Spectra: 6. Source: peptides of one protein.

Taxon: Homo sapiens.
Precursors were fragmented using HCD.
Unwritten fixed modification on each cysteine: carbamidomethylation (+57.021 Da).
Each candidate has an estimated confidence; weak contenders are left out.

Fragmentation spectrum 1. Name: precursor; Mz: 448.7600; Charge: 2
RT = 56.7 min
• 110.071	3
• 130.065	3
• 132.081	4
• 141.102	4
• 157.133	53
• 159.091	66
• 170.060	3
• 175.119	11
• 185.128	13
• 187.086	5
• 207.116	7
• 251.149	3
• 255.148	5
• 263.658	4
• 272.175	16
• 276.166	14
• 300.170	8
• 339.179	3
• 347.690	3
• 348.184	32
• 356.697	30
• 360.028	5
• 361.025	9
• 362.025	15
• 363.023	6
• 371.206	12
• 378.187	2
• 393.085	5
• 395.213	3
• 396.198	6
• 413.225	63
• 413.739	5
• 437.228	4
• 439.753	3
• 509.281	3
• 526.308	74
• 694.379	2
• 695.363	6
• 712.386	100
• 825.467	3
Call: ALWLHTR
Confidence: almost certain
Matched peaks:
• 110.071	3 imm. H
• 130.065	3 unassigned
• 132.081	4 unassigned
• 141.102	4 unassigned
• 157.133	53 a2
• 159.091	66 imm. W
• 170.060	3 unassigned
• 175.119	11 y1
• 185.128	13 b2
• 187.086	5 unassigned
• 207.116	7 unassigned
• 251.149	3 int(LH)
• 255.148	5 unassigned
• 263.658	4 y4++
• 272.175	16 int(LW-CO)
• 276.166	14 y2
• 300.170	8 int(LW)
• 339.179	3 unassigned
• 347.690	3 y5-H2O++
• 348.184	32 y5-NH3++
• 356.697	30 y5++
• 360.028	5 unassigned
• 361.025	9 unassigned
• 362.025	15 unassigned
• 363.023	6 unassigned
• 371.206	12 b3
• 378.187	2 unassigned
• 393.085	5 unassigned
• 395.213	3 y3-H2O
• 396.198	6 y3-NH3
• 413.225	63 y3
• 413.739	5 unassigned
• 437.228	4 int(WLH)
• 439.753	3 prec-H2O++
• 509.281	3 y4-NH3
• 526.308	74 y4
• 694.379	2 y5-H2O
• 695.363	6 y5-NH3
• 712.386	100 y5
• 825.467	3 y6

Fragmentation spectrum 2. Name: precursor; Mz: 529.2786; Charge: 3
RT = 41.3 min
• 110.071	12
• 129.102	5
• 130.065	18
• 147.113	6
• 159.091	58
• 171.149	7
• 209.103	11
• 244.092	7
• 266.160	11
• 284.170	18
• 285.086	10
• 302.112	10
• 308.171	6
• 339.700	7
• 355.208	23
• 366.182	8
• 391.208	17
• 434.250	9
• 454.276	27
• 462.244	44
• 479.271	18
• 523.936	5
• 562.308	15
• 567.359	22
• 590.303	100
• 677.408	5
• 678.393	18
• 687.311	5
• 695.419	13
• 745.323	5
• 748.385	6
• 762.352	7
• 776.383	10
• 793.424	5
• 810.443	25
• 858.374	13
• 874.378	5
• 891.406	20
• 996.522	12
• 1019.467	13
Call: RSFAQWDQLVAHK
Confidence: almost certain
Matched peaks:
• 110.071	12 imm. H
• 129.102	5 y1-H2O
• 130.065	18 unassigned
• 147.113	6 y1
• 159.091	58 imm. W
• 171.149	7 unassigned
• 209.103	11 int(AH)
• 244.092	7 int(DQ)
• 266.160	11 y2-H2O
• 284.170	18 y2
• 285.086	10 unassigned
• 302.112	10 int(WD)
• 308.171	6 int(VAH)
• 339.700	7 y6-NH3++
• 355.208	23 y3
• 366.182	8 unassigned
• 391.208	17 b3
• 434.250	9 a4
• 454.276	27 y4
• 462.244	44 b4
• 479.271	18 unassigned
• 523.936	5 unassigned
• 562.308	15 a5
• 567.359	22 y5
• 590.303	100 b5
• 677.408	5 unassigned
• 678.393	18 y6-NH3
• 687.311	5 unassigned
• 695.419	13 y6
• 745.323	5 unassigned
• 748.385	6 a6
• 762.352	7 unassigned
• 776.383	10 b6
• 793.424	5 y7-NH3
• 810.443	25 y7
• 858.374	13 unassigned
• 874.378	5 b7-NH3
• 891.406	20 b7
• 996.522	12 y8
• 1019.467	13 b8

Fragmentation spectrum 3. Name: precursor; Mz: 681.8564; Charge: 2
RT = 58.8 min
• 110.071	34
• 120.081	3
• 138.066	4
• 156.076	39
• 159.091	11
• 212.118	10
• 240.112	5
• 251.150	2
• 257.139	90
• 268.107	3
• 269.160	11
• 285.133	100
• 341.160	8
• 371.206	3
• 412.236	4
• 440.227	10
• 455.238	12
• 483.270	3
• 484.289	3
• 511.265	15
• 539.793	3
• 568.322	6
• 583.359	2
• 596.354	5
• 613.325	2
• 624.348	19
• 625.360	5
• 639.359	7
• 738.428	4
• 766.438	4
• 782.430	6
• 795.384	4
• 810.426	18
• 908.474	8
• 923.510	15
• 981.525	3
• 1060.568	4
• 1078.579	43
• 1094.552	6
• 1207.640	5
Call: HFPGWVALWLH
Confidence: almost certain
Matched peaks:
• 110.071	34 imm. H
• 120.081	3 imm. F
• 138.066	4 y1-H2O
• 156.076	39 y1
• 159.091	11 imm. W
• 212.118	10 unassigned
• 240.112	5 unassigned
• 251.150	2 y2-H2O
• 257.139	90 a2
• 268.107	3 unassigned
• 269.160	11 y2
• 285.133	100 b2
• 341.160	8 int(PGW)
• 371.206	3 int(ALW)
• 412.236	4 unassigned
• 440.227	10 int(PGWV)
• 455.238	12 y3
• 483.270	3 unassigned
• 484.289	3 int(ALWL)
• 511.265	15 int(PGWVA)
• 539.793	3 y9++
• 568.322	6 y4
• 583.359	2 unassigned
• 596.354	5 unassigned
• 613.325	2 y10++
• 624.348	19 int(PGWVAL)
• 625.360	5 unassigned
• 639.359	7 y5
• 738.428	4 y6
• 766.438	4 unassigned
• 782.430	6 unassigned
• 795.384	4 b7
• 810.426	18 unassigned
• 908.474	8 b8
• 923.510	15 unassigned
• 981.525	3 y8
• 1060.568	4 unassigned
• 1078.579	43 y9
• 1094.552	6 b9
• 1207.640	5 b10

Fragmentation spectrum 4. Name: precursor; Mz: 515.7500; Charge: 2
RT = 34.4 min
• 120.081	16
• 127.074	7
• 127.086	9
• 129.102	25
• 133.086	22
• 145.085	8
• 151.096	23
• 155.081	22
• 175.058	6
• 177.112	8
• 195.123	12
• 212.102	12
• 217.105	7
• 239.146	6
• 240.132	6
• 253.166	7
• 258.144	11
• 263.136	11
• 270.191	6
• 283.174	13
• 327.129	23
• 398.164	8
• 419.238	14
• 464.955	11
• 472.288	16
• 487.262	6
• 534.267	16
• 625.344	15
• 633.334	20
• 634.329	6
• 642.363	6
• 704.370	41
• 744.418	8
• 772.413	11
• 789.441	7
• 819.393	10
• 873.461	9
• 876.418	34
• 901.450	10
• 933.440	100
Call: PGGDAVDRPF
Confidence: almost certain
Matched peaks:
• 120.081	16 imm. F
• 127.074	7 unassigned
• 127.086	9 a2
• 129.102	25 unassigned
• 133.086	22 unassigned
• 145.085	8 unassigned
• 151.096	23 unassigned
• 155.081	22 b2
• 175.058	6 unassigned
• 177.112	8 unassigned
• 195.123	12 unassigned
• 212.102	12 b3
• 217.105	7 unassigned
• 239.146	6 unassigned
• 240.132	6 unassigned
• 253.166	7 unassigned
• 258.144	11 unassigned
• 263.136	11 y2
• 270.191	6 unassigned
• 283.174	13 unassigned
• 327.129	23 b4
• 398.164	8 b5
• 419.238	14 y3
• 464.955	11 unassigned
• 472.288	16 unassigned
• 487.262	6 unassigned
• 534.267	16 y4
• 625.344	15 unassigned
• 633.334	20 y5
• 634.329	6 unassigned
• 642.363	6 unassigned
• 704.370	41 y6
• 744.418	8 unassigned
• 772.413	11 unassigned
• 789.441	7 unassigned
• 819.393	10 y7
• 873.461	9 unassigned
• 876.418	34 y8
• 901.450	10 unassigned
• 933.440	100 y9

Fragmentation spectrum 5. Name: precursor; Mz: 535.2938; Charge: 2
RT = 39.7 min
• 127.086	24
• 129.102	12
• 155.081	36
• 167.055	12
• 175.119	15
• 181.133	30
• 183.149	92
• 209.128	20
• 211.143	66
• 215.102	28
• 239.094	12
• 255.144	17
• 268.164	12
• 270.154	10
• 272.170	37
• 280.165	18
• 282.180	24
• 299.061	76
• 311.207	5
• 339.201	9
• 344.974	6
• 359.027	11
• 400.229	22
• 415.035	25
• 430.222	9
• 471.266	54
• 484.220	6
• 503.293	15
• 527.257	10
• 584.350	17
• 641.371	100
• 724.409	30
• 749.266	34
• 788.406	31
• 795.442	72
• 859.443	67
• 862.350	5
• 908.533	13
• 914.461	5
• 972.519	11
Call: PLAM[Oxidation]GLAQPR
Confidence: almost certain
Matched peaks:
• 127.086	24 unassigned
• 129.102	12 unassigned
• 155.081	36 unassigned
• 167.055	12 unassigned
• 175.119	15 y1
• 181.133	30 unassigned
• 183.149	92 a2
• 209.128	20 unassigned
• 211.143	66 b2
• 215.102	28 unassigned
• 239.094	12 unassigned
• 255.144	17 y2-NH3
• 268.164	12 unassigned
• 270.154	10 unassigned
• 272.170	37 y2
• 280.165	18 unassigned
• 282.180	24 b3
• 299.061	76 unassigned
• 311.207	5 unassigned
• 339.201	9 unassigned
• 344.974	6 unassigned
• 359.027	11 unassigned
• 400.229	22 y3
• 415.035	25 unassigned
• 430.222	9 y8++
• 471.266	54 y4
• 484.220	6 unassigned
• 503.293	15 prec-CH4SO++
• 527.257	10 unassigned
• 584.350	17 y5
• 641.371	100 y6
• 724.409	30 y7-CH4SO
• 749.266	34 unassigned
• 788.406	31 y7
• 795.442	72 y8-CH4SO
• 859.443	67 y8
• 862.350	5 unassigned
• 908.533	13 y9-CH4SO
• 914.461	5 unassigned
• 972.519	11 y9

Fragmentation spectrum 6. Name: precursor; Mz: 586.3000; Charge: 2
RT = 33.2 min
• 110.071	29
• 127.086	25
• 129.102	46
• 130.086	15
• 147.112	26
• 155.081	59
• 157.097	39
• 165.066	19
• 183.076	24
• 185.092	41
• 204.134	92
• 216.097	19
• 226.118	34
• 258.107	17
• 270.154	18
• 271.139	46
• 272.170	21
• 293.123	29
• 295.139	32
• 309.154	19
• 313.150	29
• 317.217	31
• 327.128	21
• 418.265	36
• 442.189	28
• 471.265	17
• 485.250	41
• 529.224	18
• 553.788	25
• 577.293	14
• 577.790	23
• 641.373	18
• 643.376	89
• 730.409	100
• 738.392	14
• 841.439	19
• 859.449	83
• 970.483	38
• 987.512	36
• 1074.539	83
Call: PSQESPQTLGK
Confidence: almost certain
Matched peaks:
• 110.071	29 unassigned
• 127.086	25 unassigned
• 129.102	46 y1-H2O
• 130.086	15 y1-NH3
• 147.112	26 y1
• 155.081	59 unassigned
• 157.097	39 a2
• 165.066	19 unassigned
• 183.076	24 unassigned
• 185.092	41 b2
• 204.134	92 y2
• 216.097	19 int(SQ)
• 226.118	34 int(PQ)
• 258.107	17 int(QE)
• 270.154	18 unassigned
• 271.139	46 unassigned
• 272.170	21 unassigned
• 293.123	29 unassigned
• 295.139	32 b3-H2O
• 309.154	19 unassigned
• 313.150	29 b3
• 317.217	31 y3
• 327.128	21 unassigned
• 418.265	36 y4
• 442.189	28 b4
• 471.265	17 unassigned
• 485.250	41 y9-H2O++
• 529.224	18 b5
• 553.788	25 unassigned
• 577.293	14 prec-H2O++
• 577.790	23 prec-NH3++
• 641.373	18 unassigned
• 643.376	89 y6
• 730.409	100 y7
• 738.392	14 unassigned
• 841.439	19 y8-H2O
• 859.449	83 y8
• 970.483	38 y9-NH3
• 987.512	36 y9
• 1074.539	83 y10

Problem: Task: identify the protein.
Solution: DNA-binding protein REPIN1 (REPIN1, Q9BWE0).

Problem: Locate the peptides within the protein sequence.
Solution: PLAMGLAQPR (9-18), PSQESPQTLGK (23-33), HFPGWVALWLH (65-75), ALWLHTR (71-77), RSFAQWDQLVAHK (184-196), PGGDAVDRPF (227-236).

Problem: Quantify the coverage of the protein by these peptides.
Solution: A total of 57 of 567 residues (10%).